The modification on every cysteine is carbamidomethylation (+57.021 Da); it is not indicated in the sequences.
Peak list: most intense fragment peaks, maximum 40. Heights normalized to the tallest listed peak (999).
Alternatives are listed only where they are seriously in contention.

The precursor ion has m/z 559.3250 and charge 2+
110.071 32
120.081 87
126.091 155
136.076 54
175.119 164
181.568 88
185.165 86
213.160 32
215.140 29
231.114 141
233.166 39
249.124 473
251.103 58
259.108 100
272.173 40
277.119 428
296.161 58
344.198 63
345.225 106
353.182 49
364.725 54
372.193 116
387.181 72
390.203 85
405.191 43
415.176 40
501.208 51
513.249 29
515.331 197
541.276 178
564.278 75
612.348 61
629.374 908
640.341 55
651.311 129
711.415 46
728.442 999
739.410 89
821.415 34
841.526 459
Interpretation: EFIVNK(ac)K(ac)R [0.90]
Modifications: acetylation on K6 and acetylation on K7 | Molecular formula: C51H84N14O14 | Theoretical neutral mass: 1116.6291 Da | Mass error: +5.6 ppm | Share of listed intensity explained: 76% | Backbone bonds with an ion: 6 of 7 | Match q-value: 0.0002 | Observed mass: 1116.635 Da | Order taken from the database: E1-F2
What each peak is: 120.081 [Imm-F], 126.091 [Imm-K(ac)-NH3], 175.119 [y1], 185.165 [internal IV-CO], 213.160 [internal IV], 249.124 [a2], 259.108 [b2-H2O], 277.119 [b2], 345.225 [y2], 364.725 [y5++], 372.193 [b3-H2O], 390.203 [b3], 515.331 [y3], 612.348 [y4-NH3], 629.374 [y4], 711.415 [y5-NH3], 728.442 [y5], 841.526 [y6]

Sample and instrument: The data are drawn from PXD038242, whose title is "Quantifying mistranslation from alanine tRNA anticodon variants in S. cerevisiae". Organism(s): Saccharomyces cerevisiae. Sample conditions: material: cells; medium: medium lacking leucine and uracil. The enzyme used for digestion was trypsin. Acquisition: HCD on Orbitrap Eclipse.